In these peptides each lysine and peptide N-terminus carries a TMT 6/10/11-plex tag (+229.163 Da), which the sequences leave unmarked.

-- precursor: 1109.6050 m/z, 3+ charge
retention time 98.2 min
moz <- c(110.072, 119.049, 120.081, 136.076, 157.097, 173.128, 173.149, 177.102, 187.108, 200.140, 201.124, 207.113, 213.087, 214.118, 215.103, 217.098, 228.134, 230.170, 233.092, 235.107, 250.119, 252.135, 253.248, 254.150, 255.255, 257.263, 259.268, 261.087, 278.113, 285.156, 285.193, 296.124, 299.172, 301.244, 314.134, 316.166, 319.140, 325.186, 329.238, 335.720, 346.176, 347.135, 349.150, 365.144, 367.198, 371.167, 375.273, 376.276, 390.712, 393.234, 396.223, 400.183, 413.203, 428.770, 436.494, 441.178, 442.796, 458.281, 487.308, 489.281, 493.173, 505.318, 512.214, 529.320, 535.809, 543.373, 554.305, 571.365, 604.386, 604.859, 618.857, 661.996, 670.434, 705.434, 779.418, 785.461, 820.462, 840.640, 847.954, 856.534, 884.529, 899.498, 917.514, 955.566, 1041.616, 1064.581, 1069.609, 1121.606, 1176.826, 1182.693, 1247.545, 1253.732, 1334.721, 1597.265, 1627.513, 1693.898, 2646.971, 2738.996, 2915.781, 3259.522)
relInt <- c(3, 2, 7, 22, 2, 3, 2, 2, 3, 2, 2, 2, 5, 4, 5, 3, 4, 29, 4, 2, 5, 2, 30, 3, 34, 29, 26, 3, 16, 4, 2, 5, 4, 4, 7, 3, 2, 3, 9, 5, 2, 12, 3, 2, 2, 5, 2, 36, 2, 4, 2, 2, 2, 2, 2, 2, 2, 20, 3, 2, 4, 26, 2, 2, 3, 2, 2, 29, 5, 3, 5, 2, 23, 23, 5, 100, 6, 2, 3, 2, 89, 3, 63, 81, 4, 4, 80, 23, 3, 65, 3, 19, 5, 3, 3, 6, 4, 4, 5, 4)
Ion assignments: {"y1 +K": 376.276, "y2 +E": 505.318, "y3 +V": 604.386, "y4 +T": 705.434, "y5 +D": 820.462, "y6 +P": 917.514, "y7 +F": 1064.581, "y8 +G": 1121.606, "y11 +GGV": 1334.721, "b1 +V": 329.238, "b2 +E": 458.281, "b3 +L": 571.365, "b4 +V": 670.434, "b5 +D": 785.461, "b6 +V": 884.529, "b7 +A": 955.566, "b8 +N": 1069.609, "b9 +L": 1182.693, "b10 +A": 1253.732, "b13 +YNY": 1693.898, "y2-H2O": 487.308, "y6-H2O": 899.498, "a1": 301.244, "a3": 543.373, "a6": 856.534, "a8": 1041.616, "internal VG": 157.097, "internal SI-CO": 173.128, "internal VD-CO": 187.108, "internal NL-CO": 200.140, "internal SI": 201.124, "internal AY-CO": 207.113, "internal PD": 213.087, "internal VGG": 214.118, "internal VD": 215.103, "internal NL": 228.134, "internal AY": 235.107, "internal YN-CO": 250.119, "internal YN": 278.113, "internal VAN": 285.156, "internal PDT-H2O": 296.124, "internal ANL": 299.172, "internal PDT": 314.134, "internal NYS-H2O": 347.135, "internal AYN": 349.150, "internal NYS": 365.144, "internal DVAN": 400.183, "internal PDTV": 413.203, "internal YNY": 441.178, "internal AYNY": 512.214, "Imm-F": 120.081, "Imm-Y": 136.076, "intact tag": 230.170}
Plausible peptides:
#1 VELVDVANLAYNYSIVGGVGFPDTVEK (secure)
Mods: only the fixed ones
Formula: C147[13C]8H242N32[15N]2O46
Precursor mass error: +2.4 ppm
Bond coverage: 20 of 26
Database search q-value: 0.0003
Measured neutral mass: 3325.793 Da

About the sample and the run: Source species: Lathyrus oleraceus subsp. oleraceus. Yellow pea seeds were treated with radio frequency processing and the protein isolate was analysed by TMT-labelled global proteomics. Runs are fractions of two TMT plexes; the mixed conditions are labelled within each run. Sample details: material: seed protein isolate. Protein digestion was performed with trypsin. Instrument of acquisition: Q Exactive.